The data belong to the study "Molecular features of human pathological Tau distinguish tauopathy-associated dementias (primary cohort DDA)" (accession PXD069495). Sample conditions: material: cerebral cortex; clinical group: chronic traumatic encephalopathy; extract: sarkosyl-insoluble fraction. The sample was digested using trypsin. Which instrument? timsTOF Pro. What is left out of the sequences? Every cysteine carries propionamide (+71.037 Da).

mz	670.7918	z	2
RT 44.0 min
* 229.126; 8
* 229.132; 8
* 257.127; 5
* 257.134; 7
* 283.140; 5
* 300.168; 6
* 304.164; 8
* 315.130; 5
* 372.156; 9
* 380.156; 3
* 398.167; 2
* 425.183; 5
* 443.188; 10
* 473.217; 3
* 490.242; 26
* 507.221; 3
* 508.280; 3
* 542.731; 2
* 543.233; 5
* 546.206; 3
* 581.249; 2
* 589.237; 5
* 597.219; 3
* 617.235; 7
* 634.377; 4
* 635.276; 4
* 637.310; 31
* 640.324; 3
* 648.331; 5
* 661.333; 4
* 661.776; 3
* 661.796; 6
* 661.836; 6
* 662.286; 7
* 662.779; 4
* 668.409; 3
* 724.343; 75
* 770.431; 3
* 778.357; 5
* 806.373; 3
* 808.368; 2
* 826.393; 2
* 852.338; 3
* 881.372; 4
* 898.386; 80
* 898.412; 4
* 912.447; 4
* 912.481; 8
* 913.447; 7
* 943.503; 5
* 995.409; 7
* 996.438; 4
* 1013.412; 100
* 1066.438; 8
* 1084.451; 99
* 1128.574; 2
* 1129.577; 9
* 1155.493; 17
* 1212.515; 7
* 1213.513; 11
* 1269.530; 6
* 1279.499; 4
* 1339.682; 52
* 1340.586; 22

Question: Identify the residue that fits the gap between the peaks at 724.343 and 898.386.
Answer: A difference of 174.043 is observed; it matches cysteine (C) with propionamide, residue mass 174.046.

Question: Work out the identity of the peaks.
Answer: 229.13 is a4, 257.13 is b4, 304.16 is y2, 315.13 is internal-GAAD, 425.18 is b6-H2O, 443.19 is b6, 473.22 is y3-NH3, 490.24 is y3, 507.22 is y7²⁺, 542.73 is y8²⁺, 589.24 is a7, 617.24 is b7, 635.28 is y11²⁺, 637.31 is y4, 661.78 is precursor-H2O²⁺, 662.29 is precursor-NH3²⁺, 724.34 is y5, 881.37 is y6-NH3, 898.39 is y6, 995.41 is y7-H2O, 1013.41 is y7, 1066.44 is y8-H2O, 1084.45 is y8, 1155.49 is y9, 1212.52 is y10, 1269.53 is y11

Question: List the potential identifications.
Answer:
  AGGAADCSFWER | 99%

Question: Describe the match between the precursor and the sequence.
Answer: We calculate m/z 670.7880, so the error is +5.6 ppm.

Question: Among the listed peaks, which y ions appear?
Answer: y2, y3, y4, y5, y6, y7, y8, y9, y10 and y11.

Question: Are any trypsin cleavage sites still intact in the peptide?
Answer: No site was missed.